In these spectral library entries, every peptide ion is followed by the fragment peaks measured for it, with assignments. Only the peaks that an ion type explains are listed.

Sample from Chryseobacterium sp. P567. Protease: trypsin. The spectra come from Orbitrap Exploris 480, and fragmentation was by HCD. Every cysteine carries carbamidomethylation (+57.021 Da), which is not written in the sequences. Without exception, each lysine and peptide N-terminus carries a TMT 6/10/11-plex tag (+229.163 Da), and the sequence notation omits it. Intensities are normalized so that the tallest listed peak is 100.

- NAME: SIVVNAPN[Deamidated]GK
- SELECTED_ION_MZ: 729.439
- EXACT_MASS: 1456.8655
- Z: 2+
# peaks
169.10  3 (int(AP))
230.17  75 (intact tag)
289.21  8 (a1)
317.20  39 (b1)
376.28  50 (y1)
402.29  21 (a2)
412.28  5 (b2-H2O)
430.29  62 (b2)
433.30  100 (y2)
501.36  14 (a3)
529.35  79 (b3)
548.32  6 (y3)
600.43  6 (a4)
628.42  44 (b4)
645.38  86 (y4)
716.41  31 (y5)
720.44  9 (precursor-H2O^2)
720.93  23 (precursor-NH3^2)
742.47  51 (b5)
785.51  7 (a6)
813.43  4 (y6-NH3)
813.50  46 (b6)
830.46  49 (y6)
929.52  38 (y7)
1008.55  3 (b8-NH3)
1025.58  26 (b8)
1028.59  27 (y8)
1082.60  3 (b9)
1141.68  11 (y9)
Estimated confidence: 99%

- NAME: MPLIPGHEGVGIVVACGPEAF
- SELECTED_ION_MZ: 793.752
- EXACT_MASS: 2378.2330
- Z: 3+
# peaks
110.07  13 (H immonium)
120.08  13 (F immonium)
133.04  8 (C(cam) immonium)
155.08  24 (int(PG))
166.09  16 (y1)
199.11  15 (int(PE-CO))
201.09  6 (int(EA))
211.14  4 (int(PL))
218.06  6 (int(CG))
227.10  44 (int(PE))
230.17  10 (intact tag)
237.12  8 (y2)
284.12  25 (int(GPE))
298.14  19 (int(PEA))
315.11  6 (int(CGP))
333.21  6 (a1)
355.16  9 (int(GPEA))
361.21  25 (b1)
421.18  5 (int(PGHE))
444.15  8 (int(CGPE))
463.22  8 (y4)
478.20  5 (int(PGHEG))
488.29  12 (b7^2)
520.24  3 (y5)
552.81  22 (b8^2)
571.35  16 (b3)
577.27  5 (int(PGHEGV))
581.32  39 (b9^2)
630.85  31 (b10^2)
650.36  4 (b11-H2O^2)
656.44  8 (a4)
659.36  100 (b11^2)
684.43  67 (b4)
715.90  69 (b12^2)
756.43  3 (b13-H2O^2)
765.44  61 (b13^2)
814.97  20 (b14^2)
815.47  22 (b14^2+i)
838.50  10 (b6)
850.49  8 (b15^2)
850.99  9 (b15^2+i)
975.56  7 (b7)
Estimated confidence: 99%

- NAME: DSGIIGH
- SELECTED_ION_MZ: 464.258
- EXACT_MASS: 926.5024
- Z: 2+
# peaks
110.07  71 (H immonium)
156.08  100 (y1)
195.09  15 (y2-H2O)
213.10  52 (y2)
230.17  10 (intact tag)
308.17  1 (y3-H2O)
326.18  7 (y3)
345.20  10 (b1)
404.23  2 (a2)
432.23  4 (b2)
461.25  4 (a3)
471.24  2 (b3-H2O)
489.25  51 (b3)
574.34  56 (a4)
602.33  81 (b4)
687.42  9 (a5)
715.42  25 (b5)
744.44  1 (a6)
772.44  25 (b6)
Estimated confidence: 99%